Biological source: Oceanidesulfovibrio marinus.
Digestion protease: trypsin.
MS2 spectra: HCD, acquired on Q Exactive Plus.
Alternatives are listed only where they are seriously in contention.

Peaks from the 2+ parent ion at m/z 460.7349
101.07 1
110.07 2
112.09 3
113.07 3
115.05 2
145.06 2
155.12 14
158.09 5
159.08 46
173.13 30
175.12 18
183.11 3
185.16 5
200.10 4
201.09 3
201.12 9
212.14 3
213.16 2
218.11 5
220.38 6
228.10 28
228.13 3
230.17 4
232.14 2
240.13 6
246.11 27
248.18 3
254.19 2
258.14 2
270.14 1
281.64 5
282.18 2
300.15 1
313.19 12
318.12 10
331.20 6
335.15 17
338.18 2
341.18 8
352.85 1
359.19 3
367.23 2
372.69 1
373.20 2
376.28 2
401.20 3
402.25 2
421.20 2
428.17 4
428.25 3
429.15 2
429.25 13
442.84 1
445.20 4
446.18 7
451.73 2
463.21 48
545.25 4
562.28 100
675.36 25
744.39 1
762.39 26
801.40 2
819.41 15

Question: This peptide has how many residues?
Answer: 8 residues.

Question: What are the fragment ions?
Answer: 175.12 = y1 +R | 335.15 = y2 +C(+57.02) | 463.21 = y3 +Q | 562.28 = y4 +V | 281.64 = y4^2 | 675.36 = y5 +I | 338.18 = y5^2 | 762.39 = y6 +S | 819.41 = y7 +G | 159.08 = b2 +TG | 246.11 = b3 +S | 359.19 = b4 +I | 158.09 = y1-17 | 318.12 = y2-17 | 445.20 = y3-18 | 446.18 = y3-17 | 545.25 = y4-17 | 744.39 = y6-18 | 372.69 = y6-18^2 | 801.40 = y7-18 | 401.20 = y7-18^2 | 228.10 = b3-18 | 341.18 = b4-18 | 218.11 = a3 | 331.20 = a4 | 451.73 = prec-18^2 | 145.06 = internal GS | 173.13 = internal SI-28 | 183.11 = internal SI-18 | 185.16 = internal IV-28 | 201.12 = internal SI | 213.16 = internal IV | 228.13 = internal VQ | 240.13 = internal GSI-18 | 258.14 = internal GSI | 428.25 = internal SIVQ | 101.07 = immonium Q | 112.09 = immonium R-17

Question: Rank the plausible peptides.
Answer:
1. TGSIVQC(+57.02)R (prob. 99%)

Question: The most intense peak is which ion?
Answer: You are looking at y4 at m/z 562.28, which corresponds to the last 4 residues (VQCR), charge 1+.

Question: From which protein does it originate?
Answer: 3-isopropylmalate dehydratase large subunit (leuC, A0A6P1ZH56), residues 21 to 28.

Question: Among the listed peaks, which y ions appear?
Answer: y1, y2, y3, y4, y5, y6 and y7.